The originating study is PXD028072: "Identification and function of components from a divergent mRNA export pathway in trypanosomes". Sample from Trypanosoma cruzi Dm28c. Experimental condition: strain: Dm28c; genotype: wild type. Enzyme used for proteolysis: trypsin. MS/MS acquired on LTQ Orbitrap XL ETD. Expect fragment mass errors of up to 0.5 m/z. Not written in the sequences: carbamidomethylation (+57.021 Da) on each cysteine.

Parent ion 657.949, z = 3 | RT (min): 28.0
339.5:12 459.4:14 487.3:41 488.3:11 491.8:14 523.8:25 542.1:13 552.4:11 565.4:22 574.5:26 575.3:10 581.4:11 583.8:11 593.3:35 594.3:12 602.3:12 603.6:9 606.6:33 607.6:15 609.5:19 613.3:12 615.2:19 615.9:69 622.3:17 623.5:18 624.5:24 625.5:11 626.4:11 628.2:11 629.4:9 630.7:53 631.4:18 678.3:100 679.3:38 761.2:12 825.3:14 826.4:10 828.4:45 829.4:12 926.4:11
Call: HRYPSM[Oxidation]EETM[Oxidation]PENYR - 90%
PTMs: oxidation on M6 and oxidation on M10
Chemical formula: C82H122N24O29S2
Calculated mass: 1970.8251 Da
Cleavages seen: 6 of 14
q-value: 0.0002
Protein match: pyruvate, phosphate dikinase (TCDM_00696, V5BBD4)
Species: Trypanosoma cruzi
Precursor neutral mass: 1970.825 Da
Order taken from the database: H1-E7, N13-R15
Assignments: 678.3 y5, 679.3 y5 isotope, 574.5 b9++, 523.8 b8++, 565.4 b9-H2O++, 825.3 y6, 459.4 b7++, 761.2 b12++, 581.4 y4, 926.4 y7